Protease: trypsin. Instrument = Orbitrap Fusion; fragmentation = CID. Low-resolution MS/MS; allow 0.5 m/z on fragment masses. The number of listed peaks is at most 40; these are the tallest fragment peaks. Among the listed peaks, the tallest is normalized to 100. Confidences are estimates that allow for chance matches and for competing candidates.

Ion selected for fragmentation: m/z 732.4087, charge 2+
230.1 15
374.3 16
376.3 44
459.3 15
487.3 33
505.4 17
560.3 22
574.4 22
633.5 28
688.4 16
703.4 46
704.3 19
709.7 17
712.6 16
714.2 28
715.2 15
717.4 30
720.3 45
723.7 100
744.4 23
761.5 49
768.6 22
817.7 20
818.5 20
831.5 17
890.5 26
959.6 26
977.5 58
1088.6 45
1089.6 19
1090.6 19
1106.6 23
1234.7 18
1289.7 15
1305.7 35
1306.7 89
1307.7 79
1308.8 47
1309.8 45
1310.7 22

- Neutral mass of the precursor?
  Taking the proton mass 1.00728 off the m/z and then multiplying by 2 gives 1462.803 Da.

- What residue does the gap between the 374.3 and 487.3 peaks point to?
  The spacing of 113.0 matches leucine or isoleucine (L/I), whose residue mass is 113.1.

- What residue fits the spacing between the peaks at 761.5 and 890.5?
  The distance between the peaks is 129.0, which fits the residue mass of glutamate (E), 129.0.

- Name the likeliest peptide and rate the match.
  1) (tmt)-GSLSEQQEK(tmt) | 99%

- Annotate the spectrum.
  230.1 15 ?
374.3 16 b2
376.3 44 y1
459.3 15 a3
487.3 33 b3
505.4 17 y2
560.3 22 ?
574.4 22 b4
633.5 28 y3
688.4 16 ?
703.4 46 b5
704.3 19 b5 M+1
709.7 17 ?
712.6 16 ?
714.2 28 ?
715.2 15 ?
717.4 30 ?
720.3 45 ?
723.7 100 parent-H2O++
744.4 23 y4-NH3
761.5 49 y4
768.6 22 ?
817.7 20 ?
818.5 20 ?
831.5 17 b6
890.5 26 y5
959.6 26 b7
977.5 58 y6
1088.6 45 b8
1089.6 19 b8 M+1
1090.6 19 y7
1106.6 23 ?
1234.7 18 ?
1289.7 15 ?
1305.7 35 ?
1306.7 89 ?
1307.7 79 ?
1308.8 47 ?
1309.8 45 ?
1310.7 22 ?

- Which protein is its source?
  Protein bicaudal D homolog 2 (BICD2, Q8TD16), residues 378 to 386.

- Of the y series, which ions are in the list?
  y1, y2, y3, y4, y5, y6 and y7.